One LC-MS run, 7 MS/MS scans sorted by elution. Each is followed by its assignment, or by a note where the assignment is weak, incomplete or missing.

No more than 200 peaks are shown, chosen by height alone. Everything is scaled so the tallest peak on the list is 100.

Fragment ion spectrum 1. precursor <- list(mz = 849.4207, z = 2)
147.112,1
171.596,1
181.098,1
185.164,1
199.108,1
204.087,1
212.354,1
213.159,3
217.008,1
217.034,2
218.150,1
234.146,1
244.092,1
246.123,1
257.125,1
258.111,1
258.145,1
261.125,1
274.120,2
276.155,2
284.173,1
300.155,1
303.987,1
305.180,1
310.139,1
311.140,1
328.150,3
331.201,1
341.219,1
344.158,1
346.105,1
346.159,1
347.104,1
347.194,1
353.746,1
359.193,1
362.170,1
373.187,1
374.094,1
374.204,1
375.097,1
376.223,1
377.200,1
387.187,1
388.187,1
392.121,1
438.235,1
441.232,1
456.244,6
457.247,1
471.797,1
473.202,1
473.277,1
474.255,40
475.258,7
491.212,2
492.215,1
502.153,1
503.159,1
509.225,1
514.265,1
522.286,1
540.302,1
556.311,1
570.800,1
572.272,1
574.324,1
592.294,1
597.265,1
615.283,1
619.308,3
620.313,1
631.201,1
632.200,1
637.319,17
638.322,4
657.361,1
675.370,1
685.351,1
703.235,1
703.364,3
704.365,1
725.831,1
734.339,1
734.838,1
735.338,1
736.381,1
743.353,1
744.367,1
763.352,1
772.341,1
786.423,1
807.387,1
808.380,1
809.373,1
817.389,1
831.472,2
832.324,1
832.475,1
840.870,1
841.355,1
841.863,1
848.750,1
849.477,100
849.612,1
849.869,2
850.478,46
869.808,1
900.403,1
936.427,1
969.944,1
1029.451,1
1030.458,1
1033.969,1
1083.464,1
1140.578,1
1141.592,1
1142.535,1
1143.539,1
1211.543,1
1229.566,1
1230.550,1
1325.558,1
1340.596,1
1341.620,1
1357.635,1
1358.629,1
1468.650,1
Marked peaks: 147.11 (y1 +K), 284.17 (y2 +H), 514.27 (y4 +TE), 772.34 (y6 +EE), 900.40 (y7 +Q), 1029.45 (y8 +E), 1142.54 (y9 +L), 1229.57 (y10 +S), 615.28 (y10^2+), 1357.64 (y11 +Q), 743.35 (y12^2+ +Q), 213.16 (b2 +VI), 341.22 (b3 +Q), 556.31 (b5 +QS), 1340.60 (y11-17), 1468.65 (y12-17), 734.34 (y12-18^2+), 734.84 (y12-17^2+), 185.16 (a2), 735.34 (y12-17^2+ 13C), 1030.46 (y8 13C), 1143.54 (y9 13C), 1358.63 (y11 13C)
Potential peptides:
1. VIQQSLEQEETEHK - good, 90%
PTMs: none; Calculated monoisotopic mass: 1696.8268 Da; Share of listed intensity explained: 5%; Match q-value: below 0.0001

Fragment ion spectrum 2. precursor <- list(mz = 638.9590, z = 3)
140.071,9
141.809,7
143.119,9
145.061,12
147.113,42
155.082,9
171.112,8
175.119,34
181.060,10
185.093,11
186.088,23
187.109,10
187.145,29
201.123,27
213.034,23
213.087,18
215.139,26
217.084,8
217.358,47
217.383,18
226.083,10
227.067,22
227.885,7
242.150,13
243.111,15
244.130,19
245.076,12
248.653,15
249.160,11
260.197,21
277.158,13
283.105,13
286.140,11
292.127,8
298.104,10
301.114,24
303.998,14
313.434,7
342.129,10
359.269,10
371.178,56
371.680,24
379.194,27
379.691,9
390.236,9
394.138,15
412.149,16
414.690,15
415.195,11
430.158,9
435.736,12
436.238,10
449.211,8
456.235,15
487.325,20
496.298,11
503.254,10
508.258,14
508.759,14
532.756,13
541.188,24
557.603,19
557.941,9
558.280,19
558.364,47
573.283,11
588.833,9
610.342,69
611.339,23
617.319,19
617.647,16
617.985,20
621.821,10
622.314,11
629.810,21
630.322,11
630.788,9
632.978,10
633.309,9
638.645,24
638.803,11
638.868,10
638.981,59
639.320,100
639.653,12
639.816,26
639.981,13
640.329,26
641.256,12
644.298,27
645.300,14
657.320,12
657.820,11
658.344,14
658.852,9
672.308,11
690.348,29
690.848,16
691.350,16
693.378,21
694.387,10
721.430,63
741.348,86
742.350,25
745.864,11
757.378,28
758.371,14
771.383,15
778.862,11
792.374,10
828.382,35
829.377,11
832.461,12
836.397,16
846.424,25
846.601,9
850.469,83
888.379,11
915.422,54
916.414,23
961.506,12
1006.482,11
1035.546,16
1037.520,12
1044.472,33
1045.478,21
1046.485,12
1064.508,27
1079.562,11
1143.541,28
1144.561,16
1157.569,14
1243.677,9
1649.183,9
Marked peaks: 175.12 (y1 +R), 456.24 (y4 +SGH), 644.30 (y6 +GM), 741.35 (y7 +P), 371.18 (y7^2+), 828.38 (y8 +S), 414.69 (y8^2+), 915.42 (y9 +S), 1143.54 (y11 +DI), 657.32 (y13^2+ +GL), 449.21 (y9-18^2+), 213.09 (b2-18), 342.13 (b3-18), 641.26 (b6-18), 286.14 (int GLD), 371.68 (y7^2+ 13C), 415.20 (y8^2+ 13C), 645.30 (y6 13C), 657.82 (y13^2+ 13C), 742.35 (y7 13C)
Potential peptides:
1. ETENQGLDISSPGMSGHR - good, 90%
PTMs: none; Calculated monoisotopic mass: 1913.8538 Da; Share of listed intensity explained: 20%; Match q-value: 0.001

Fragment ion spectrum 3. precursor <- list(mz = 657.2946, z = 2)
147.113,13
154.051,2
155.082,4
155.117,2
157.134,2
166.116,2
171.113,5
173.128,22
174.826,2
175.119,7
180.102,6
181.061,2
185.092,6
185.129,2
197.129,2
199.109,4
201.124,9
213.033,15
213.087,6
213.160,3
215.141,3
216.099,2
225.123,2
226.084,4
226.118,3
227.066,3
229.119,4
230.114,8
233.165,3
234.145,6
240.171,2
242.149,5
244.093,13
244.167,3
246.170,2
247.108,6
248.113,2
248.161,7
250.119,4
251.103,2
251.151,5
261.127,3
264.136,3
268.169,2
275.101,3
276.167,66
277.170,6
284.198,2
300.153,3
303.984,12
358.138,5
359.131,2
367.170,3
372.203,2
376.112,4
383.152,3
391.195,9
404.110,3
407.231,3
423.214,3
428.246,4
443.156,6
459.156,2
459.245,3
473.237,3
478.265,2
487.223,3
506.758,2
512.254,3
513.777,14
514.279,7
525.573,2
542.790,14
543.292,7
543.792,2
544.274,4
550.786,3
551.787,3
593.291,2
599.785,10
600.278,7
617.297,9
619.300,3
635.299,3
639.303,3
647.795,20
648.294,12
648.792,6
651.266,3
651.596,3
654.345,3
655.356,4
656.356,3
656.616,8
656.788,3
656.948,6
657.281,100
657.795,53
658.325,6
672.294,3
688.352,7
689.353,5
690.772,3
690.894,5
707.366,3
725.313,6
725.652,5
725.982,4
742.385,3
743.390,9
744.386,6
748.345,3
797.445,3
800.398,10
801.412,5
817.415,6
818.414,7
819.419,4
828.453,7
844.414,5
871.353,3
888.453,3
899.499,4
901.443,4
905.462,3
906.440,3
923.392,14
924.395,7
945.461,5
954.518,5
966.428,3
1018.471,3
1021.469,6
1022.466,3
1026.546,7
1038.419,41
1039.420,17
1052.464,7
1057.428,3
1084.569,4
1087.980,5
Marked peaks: 175.12 (y1 +R), 276.17 (y2 +T), 391.20 (y3 +D), 619.30 (y5 +LD), 748.35 (y6 +E), 599.79 (y9^2+ +YMR), 923.39 (b7), 1038.42 (b8 +D), 1018.47 (y8-17), 251.10 (a2), 277.17 (y2 13C), 924.40 (b7 13C), 1039.42 (b8 13C)
Potential peptides:
1. DYMRELDDTR - firm, 99%
PTMs: none; Calculated monoisotopic mass: 1312.5718 Da; Share of listed intensity explained: 20%; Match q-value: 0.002

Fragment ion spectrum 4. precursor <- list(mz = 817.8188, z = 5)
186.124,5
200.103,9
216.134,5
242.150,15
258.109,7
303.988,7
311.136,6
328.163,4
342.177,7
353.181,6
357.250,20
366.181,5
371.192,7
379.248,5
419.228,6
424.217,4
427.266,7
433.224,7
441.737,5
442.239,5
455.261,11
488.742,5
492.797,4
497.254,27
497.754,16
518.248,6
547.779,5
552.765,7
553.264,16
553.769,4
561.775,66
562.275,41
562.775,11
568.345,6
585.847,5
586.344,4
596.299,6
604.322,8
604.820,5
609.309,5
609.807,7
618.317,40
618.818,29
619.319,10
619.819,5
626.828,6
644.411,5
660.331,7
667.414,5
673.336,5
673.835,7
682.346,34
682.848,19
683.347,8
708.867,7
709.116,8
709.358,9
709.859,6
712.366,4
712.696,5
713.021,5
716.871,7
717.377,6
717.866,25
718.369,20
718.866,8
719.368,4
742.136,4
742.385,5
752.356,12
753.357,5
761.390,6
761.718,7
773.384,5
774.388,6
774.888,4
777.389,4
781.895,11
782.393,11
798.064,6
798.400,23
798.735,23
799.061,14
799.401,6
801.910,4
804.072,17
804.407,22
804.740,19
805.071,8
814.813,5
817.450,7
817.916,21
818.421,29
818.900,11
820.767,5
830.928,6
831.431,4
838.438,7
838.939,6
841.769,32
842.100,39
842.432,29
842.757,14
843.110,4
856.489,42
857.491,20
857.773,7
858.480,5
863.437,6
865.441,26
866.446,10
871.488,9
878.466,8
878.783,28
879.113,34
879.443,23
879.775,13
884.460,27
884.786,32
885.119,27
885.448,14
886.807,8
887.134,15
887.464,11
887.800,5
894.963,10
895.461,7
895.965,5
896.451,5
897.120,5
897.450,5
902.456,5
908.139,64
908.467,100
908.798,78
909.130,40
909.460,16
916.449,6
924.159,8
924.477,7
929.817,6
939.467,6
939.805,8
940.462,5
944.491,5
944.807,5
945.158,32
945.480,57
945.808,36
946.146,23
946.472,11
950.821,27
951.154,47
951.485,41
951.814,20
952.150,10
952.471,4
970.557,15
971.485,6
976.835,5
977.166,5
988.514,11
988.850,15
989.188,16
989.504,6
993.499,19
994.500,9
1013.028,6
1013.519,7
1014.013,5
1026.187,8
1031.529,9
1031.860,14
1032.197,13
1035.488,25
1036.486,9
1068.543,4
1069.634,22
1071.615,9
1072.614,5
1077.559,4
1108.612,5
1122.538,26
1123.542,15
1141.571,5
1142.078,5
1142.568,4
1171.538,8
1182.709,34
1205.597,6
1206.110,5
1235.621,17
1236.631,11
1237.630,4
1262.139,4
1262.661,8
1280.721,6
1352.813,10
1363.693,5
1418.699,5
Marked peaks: 644.41 (y6), 856.49 (y8 +PD), 492.80 (y9^2+ +K), 1071.62 (y10 +S), 585.85 (y11^2+ +V), 716.87 (y13^2+ +M(+15.99)D), 774.39 (y14^2+ +D), 830.93 (y15^2+ +I), 894.96 (y16^2+ +Q), 944.49 (y17^2+ +V), 1013.03 (y18^2+ +H), 1141.57 (y20^2+ +EQ), 761.39 (y20^3+), 1205.60 (y21^2+ +Q), 804.07 (y21^3+), 1262.14 (y22^2+ +I), 841.77 (y22^3+), 884.46 (y23^3+ +Q), 908.14 (y24^3+ +A), 950.82 (y25^3+ +Q), 988.51 (y26^3+ +L), 1031.53 (y27^3+ +E), 379.25 (b3 +KLH), 752.36 (b6 +DEE), 865.44 (b7 +I), 433.22 (b7^2+), 993.50 (b8 +Q), 497.25 (b8^2+), 1122.54 (b9 +E), 561.78 (b9^2+), 1235.62 (b10 +L), 618.32 (b10^2+), 1363.69 (b11 +Q), 682.35 (b11^2+), 717.87 (b12^2+ +A), 781.90 (b13^2+ +Q), 838.44 (b14^2+ +I), 902.46 (b15^2+ +Q), 1068.54 (y19-17^2+), 424.22 (b7-18^2+), 488.74 (b8-17^2+), 552.77 (b9-18^2+), 553.26 (b9-17^2+), 609.31 (b10-18^2+), 609.81 (b10-17^2+), 673.34 (b11-18^2+), 673.84 (b11-17^2+), 708.87 (b12-18^2+), 709.36 (b12-17^2+), 773.38 (b13-17^2+), 200.10 (int QA), 216.13 (int SK), 242.15 (int IQ), 258.11 (int QE), 328.16 (int QAQ), 353.18 (int EIQ-18), 371.19 (int EIQ), 497.75 (b8^2+ 13C), 553.77 (b9-17^2+ 13C), 562.28 (b9^2+ 13C), 562.78 (b9^2+ 13C2), 586.34 (y11^2+ 13C), 618.82 (b10^2+ 13C), 619.32 (b10^2+ 13C2), 619.82 (b10^2+ 13C3), 682.85 (b11^2+ 13C), 683.35 (b11^2+ 13C2), 709.86 (b12-17^2+ 13C), 717.38 (y13^2+ 13C), 718.37 (b12^2+ 13C), 718.87 (b12^2+ 13C2), 719.37 (b12^2+ 13C3), 753.36 (b6 13C), 761.72 (y20^3+ 13C), 774.89 (y14^2+ 13C), 782.39 (b13^2+ 13C), 804.41 (y21^3+ 13C), 804.74 (y21^3+ 13C2), 805.07 (y21^3+ 13C3), 831.43 (y15^2+ 13C), 838.94 (b14^2+ 13C), 842.10 (y22^3+ 13C), 842.43 (y22^3+ 13C2), 857.49 (y8 13C), 866.45 (b7 13C), 895.46 (y16^2+ 13C), 895.97 (y16^2+ 13C2), 908.47 (y24^3+ 13C), 908.80 (y24^3+ 13C2), 909.13 (y24^3+ 13C3), 951.15 (y25^3+ 13C), 951.49 (y25^3+ 13C2), 951.81 (y25^3+ 13C3), 988.85 (y26^3+ 13C), 989.19 (y26^3+ 13C2), 994.50 (b8 13C), 1031.86 (y27^3+ 13C), 1032.20 (y27^3+ 13C2), 1072.61 (y10 13C), 1123.54 (b9 13C), 1142.08 (y20^2+ 13C), 1236.63 (b10 13C), 1237.63 (b10 13C2)
Potential peptides:
1. KLHDEEIQELQAQIQEQHVQIDM(+15.99)DVSKPDLTAALR - firm, 98%
PTMs: oxidation on M23; Calculated monoisotopic mass: 4084.0535 Da; Share of listed intensity explained: 60%; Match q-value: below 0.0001

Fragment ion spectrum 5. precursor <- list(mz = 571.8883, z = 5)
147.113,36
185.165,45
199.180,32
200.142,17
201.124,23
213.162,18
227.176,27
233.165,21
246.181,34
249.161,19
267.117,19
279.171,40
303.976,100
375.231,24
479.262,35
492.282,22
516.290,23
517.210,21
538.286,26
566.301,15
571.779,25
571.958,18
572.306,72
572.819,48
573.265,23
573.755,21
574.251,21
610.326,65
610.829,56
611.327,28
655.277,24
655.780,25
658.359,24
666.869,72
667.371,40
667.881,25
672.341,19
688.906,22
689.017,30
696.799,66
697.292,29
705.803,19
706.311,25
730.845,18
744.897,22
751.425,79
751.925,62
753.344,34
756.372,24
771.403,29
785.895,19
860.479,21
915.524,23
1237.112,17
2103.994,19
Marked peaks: 147.11 (y1 +K), 246.18 (y2 +V), 375.23 (y3 +E), 538.29 (y4 +Y), 610.33 (y10^2+), 666.87 (y11^2+ +I), 516.29 (y13^3+ +TL), 517.21 (b8^2+), 573.76 (b9^2+ +L), 655.28 (b10^2+ +Y), 705.80 (b11^2+ +T), 658.36 (y11-17^2+), 696.80 (b11-18^2+), 753.34 (b12-18^2+), 610.83 (y10^2+ 13C), 611.33 (y10^2+ 13C2), 655.78 (b10^2+ 13C), 667.37 (y11^2+ 13C), 706.31 (b11^2+ 13C)
Potential peptides:
1. C(+57.02)KDDEFTHLYTLIVRPNNTYEVK - good, 90%
PTMs: carbamidomethylation on C1; Calculated monoisotopic mass: 2854.3960 Da; Share of listed intensity explained: 38%; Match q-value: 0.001

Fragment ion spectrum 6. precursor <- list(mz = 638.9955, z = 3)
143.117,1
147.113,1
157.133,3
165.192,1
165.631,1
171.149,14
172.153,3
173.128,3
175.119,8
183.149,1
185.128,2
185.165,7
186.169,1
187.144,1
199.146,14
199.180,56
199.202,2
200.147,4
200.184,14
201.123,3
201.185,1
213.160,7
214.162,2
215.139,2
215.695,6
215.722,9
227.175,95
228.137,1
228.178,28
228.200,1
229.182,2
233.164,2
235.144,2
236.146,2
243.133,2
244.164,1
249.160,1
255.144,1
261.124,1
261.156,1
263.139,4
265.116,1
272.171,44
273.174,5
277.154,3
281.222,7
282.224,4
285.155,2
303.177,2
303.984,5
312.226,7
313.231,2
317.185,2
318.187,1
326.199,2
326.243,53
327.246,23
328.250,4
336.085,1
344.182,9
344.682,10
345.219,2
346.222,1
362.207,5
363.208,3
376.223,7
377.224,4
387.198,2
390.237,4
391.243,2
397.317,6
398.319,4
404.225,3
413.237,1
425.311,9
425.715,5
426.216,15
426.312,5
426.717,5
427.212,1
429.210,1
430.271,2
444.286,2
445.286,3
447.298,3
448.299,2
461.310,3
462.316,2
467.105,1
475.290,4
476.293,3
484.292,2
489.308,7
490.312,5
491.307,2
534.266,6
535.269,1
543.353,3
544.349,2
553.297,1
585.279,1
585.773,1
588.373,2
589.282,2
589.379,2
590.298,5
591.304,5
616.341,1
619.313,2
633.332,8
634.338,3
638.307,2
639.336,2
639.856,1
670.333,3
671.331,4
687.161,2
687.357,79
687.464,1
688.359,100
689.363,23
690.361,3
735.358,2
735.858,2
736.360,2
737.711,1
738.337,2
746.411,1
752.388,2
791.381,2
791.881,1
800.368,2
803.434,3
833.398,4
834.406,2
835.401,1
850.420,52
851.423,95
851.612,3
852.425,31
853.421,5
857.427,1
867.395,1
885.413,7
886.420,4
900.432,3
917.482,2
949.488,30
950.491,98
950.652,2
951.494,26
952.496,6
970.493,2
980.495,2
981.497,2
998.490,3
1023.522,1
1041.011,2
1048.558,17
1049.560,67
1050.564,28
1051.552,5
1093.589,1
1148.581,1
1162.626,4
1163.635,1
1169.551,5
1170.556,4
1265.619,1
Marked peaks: 175.12 (y1 +R), 272.17 (y2 +P), 387.20 (y3 +D), 534.27 (y4 +F), 633.33 (y5 +V), 746.41 (y6 +L), 803.43 (y7 +G), 917.48 (y8 +N), 213.16 (b2 +VL), 738.34 (b7), 885.41 (b8 +F), 998.49 (b9 +I), 1169.55 (b11 +NG), 585.28 (b11^2+), 255.14 (y2-17), 867.40 (b8-18), 980.50 (b9-18), 1265.62 (b12-17), 185.17 (a2), 970.49 (a9), 186.17 (a2 13C), 214.16 (b2 13C), 273.17 (y2 13C), 535.27 (y4 13C), 634.34 (y5 13C), 886.42 (b8 13C), 981.50 (b9-18 13C), 1170.56 (b11 13C)
Potential peptides:
1. VLEGHSDFINGLVFDPR - good, 90%
PTMs: none; Calculated monoisotopic mass: 1913.9636 Da; Share of listed intensity explained: 9%; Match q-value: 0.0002
Apparently also in the isolation window: LLVVYPWTQR (2+), giving 227.18 (b2), 303.18 (y2), 326.24 (b3), 404.23 (y3), 425.31 (b4), 588.37 (b5), 687.36 (y5), 850.42 (y6), 949.49 (y7), 1048.56 (y8)

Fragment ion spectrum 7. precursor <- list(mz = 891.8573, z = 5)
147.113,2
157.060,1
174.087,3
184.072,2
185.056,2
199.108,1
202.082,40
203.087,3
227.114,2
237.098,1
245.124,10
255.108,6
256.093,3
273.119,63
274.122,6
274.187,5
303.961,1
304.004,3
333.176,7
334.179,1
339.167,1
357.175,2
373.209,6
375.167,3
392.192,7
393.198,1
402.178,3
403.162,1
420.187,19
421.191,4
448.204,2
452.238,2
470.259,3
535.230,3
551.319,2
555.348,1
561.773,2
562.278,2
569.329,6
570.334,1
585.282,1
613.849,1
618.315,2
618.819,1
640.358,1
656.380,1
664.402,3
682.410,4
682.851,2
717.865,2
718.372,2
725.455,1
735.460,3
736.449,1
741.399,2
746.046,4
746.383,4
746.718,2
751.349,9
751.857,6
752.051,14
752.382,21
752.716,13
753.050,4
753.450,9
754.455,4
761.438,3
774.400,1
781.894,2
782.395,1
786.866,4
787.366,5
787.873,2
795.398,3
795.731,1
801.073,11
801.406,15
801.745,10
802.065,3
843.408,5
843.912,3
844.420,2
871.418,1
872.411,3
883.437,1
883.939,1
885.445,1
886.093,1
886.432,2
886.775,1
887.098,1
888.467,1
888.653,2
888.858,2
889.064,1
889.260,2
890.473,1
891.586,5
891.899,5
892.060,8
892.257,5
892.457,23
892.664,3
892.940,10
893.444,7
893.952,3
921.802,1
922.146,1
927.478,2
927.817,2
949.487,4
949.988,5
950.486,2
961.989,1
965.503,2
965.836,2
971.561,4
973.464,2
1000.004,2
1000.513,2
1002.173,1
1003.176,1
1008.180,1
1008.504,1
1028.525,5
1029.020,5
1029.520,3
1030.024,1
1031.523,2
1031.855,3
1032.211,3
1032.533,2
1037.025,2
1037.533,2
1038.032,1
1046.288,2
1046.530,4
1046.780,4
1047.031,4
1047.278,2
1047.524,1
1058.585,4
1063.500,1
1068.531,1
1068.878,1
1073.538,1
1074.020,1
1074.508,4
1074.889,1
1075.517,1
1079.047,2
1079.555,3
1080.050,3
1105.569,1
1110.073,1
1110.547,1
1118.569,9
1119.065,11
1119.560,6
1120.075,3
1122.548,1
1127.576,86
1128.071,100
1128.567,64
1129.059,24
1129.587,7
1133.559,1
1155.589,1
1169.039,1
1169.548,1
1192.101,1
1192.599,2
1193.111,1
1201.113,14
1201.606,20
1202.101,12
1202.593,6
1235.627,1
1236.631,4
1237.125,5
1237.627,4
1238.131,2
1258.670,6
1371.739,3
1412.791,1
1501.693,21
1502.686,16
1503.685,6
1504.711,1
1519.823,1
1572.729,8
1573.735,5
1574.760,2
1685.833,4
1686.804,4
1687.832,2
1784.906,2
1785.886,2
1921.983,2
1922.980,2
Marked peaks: 274.19 (y2 +VR), 613.85 (y11^2+), 1129.59 (y20^2+), 927.48 (y24^3+), 1031.52 (y27^3+ +AQI), 1122.55 (b9), 561.77 (b9^2+), 1235.63 (b10 +L), 618.32 (b10^2+), 717.87 (b12^2+ +QA), 781.89 (b13^2+ +Q), 1784.91 (y16-18), 1785.89 (b15-18), 562.28 (b9^2+ 13C), 618.82 (b10^2+ 13C), 718.37 (b12^2+ 13C), 782.40 (b13^2+ 13C), 927.82 (y24^3+ 13C), 1031.86 (y27^3+ 13C)
Potential peptides:
1. KLHDEEIQELQAQIQEQHVQIDM(+15.99)DVSKPDLTAALRDVR - tentative, 60%

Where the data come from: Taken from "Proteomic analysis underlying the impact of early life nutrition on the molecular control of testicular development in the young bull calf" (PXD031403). Sampled organism(s): Bos taurus. Recorded for this sample: material: testes parenchyma. Protein digestion was performed with trypsin. The instrument in this experiment was Q Exactive; ions were fragmented by HCD.